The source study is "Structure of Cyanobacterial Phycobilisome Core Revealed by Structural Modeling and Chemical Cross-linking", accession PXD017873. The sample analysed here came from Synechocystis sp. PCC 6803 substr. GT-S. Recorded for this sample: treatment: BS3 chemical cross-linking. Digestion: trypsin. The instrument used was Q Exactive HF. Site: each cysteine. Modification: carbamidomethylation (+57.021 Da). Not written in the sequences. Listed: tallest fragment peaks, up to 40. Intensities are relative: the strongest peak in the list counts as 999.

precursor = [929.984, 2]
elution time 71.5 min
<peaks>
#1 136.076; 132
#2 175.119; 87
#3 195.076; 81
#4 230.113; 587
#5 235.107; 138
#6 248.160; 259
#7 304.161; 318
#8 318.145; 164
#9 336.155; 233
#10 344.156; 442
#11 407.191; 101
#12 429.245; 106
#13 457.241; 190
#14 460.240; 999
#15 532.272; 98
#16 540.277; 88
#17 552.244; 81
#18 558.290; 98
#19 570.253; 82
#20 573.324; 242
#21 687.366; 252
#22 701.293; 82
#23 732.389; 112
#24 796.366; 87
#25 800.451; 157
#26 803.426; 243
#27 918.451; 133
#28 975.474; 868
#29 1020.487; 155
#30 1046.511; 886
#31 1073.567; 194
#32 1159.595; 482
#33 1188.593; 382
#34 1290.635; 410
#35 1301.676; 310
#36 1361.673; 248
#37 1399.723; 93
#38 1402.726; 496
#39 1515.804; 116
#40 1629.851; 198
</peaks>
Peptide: TQNLTLDCLLNLPDTK (almost certain)
Chemical formula: C79H135N21O28S | Organism: Synechocystis sp. | Observed mass: 1857.953 Da | Stretches of unproven order: T1-Q2, C8-L9, P13-D14, T15-K16
Peaks accounted for: 248.160 y2 +TK, 460.240 y4 +PD, 573.324 y5 +L, 687.366 y6 +N, 800.451 y7 +L, 1073.567 y9 +CL, 1188.593 y10 +D, 1301.676 y11 +L, 1402.726 y12 +T, 1515.804 y13 +L, 1629.851 y14 +N, 230.113 b2 +TQ, 344.156 b3 +N, 457.241 b4 +L, 558.290 b5 +T, 1399.723 b12, 540.277 b5-H2O, 429.245 a4
Probably co-isolated: YATYAMLAGDASILDER, 2+, precursor 930.44. Ions: 175.119 y1, 235.107 b2, 304.161 y2, 336.155 b3, 532.272 y4, 570.253 b5, 701.293 b6, 732.389 y6, 803.426 y7, 918.451 y8, 975.474 y9, 1046.511 y10, 1159.595 y11, 1290.635 y12, 1361.673 y13